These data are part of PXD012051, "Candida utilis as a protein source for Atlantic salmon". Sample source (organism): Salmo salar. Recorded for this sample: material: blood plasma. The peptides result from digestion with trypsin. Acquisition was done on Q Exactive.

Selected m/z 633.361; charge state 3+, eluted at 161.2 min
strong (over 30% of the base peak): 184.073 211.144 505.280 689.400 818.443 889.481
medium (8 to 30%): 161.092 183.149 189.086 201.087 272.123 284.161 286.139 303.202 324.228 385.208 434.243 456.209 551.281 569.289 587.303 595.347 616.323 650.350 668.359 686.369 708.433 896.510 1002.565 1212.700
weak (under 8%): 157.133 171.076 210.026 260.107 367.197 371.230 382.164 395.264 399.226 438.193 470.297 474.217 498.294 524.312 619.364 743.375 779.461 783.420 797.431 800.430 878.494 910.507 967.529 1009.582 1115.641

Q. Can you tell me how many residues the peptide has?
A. The peptide is 19 residues long.

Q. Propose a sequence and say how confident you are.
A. STLGDLVPLIAEALAMGVK (firm, 99%)

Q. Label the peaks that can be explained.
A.
| m/z | ion |
|---|---|
| 303.202 | y3 +GVK |
| 434.243 | y4 +M |
| 505.280 | y5 +A |
| 689.400 | y7 +AL |
| 818.443 | y8 +E |
| 889.481 | y9 +A |
| 1002.565 | y10 +I |
| 1115.641 | y11 +L |
| 1212.700 | y12 +P |
| 189.086 | b2 +ST |
| 474.217 | b5 +LGD |
| 587.303 | b6 +L |
| 686.369 | b7 +V |
| 783.420 | b8 +P |
| 896.510 | b9 +L |
| 800.430 | y8-H2O |
| 171.076 | b2-H2O |
| 284.161 | b3-H2O |
| 456.209 | b5-H2O |
| 569.289 | b6-H2O |
| 668.359 | b7-H2O |
| 878.494 | b9-H2O |
| 161.092 | a2 |
| 183.149 | internal-PL-CO |
| 201.087 | internal-AE |
| 211.144 | internal-PL |
| 260.107 | internal-AMG |
| 272.123 | internal-AEA |
| 286.139 | internal-LGD |
| 324.228 | internal-PLI |
| 385.208 | internal-GDLV |
| 395.264 | internal-PLIA |
| 399.226 | internal-LGDL |
| 595.347 | internal-PLIAEA |

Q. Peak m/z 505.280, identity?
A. m/z 505.280 is assigned as y5, that is, the last 5 residues (AMGVK), charge 1+.

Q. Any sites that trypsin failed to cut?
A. No, none.